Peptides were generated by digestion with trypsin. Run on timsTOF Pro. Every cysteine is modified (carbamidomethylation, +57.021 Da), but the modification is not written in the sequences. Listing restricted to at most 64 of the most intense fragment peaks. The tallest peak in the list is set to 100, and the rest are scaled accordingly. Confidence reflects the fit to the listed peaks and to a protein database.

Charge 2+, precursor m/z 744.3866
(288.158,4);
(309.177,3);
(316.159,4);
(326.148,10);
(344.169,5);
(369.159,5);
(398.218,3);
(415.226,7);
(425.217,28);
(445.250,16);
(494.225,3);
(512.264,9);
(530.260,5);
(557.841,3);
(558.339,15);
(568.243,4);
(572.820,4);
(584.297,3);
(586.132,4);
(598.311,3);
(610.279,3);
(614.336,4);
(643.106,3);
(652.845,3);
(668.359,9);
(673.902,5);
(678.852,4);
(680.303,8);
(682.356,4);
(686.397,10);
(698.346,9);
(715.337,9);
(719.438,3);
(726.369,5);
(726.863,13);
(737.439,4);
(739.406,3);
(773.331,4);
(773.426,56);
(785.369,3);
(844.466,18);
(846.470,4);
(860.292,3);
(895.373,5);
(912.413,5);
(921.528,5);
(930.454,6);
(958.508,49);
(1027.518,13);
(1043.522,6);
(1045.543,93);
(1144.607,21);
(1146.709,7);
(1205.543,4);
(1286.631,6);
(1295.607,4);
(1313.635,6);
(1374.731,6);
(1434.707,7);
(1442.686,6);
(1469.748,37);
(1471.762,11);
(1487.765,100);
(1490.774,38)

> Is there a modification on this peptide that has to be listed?
No modification to report.

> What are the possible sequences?
GGAGTVSNASQIAQAR
Estimated probability: 99%

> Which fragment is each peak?
445.250  y4+
558.339  y5+
686.397  y6+
773.426  y7+
844.466  y8+
958.508  y9+
1045.543  y10+
1144.607  y11+
530.260  b7+
715.337  b9+
1043.522  b12+
1313.635  b15+
1027.518  y10-H2O+
614.336  y12-H2O++
678.852  y14-NH3++
326.148  b5-H2O+
425.217  b6-H2O+
912.413  b11-H2O+
1487.765  parent+
288.158  internal TVS

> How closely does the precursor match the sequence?
Calculated m/z: 744.3817; error: +6.6 ppm.

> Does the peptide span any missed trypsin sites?
Missed cleavages: none.

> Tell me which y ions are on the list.
y4, y5, y6, y7, y8, y9, y10 and y11.

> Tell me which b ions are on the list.
b7, b9, b12 and b15.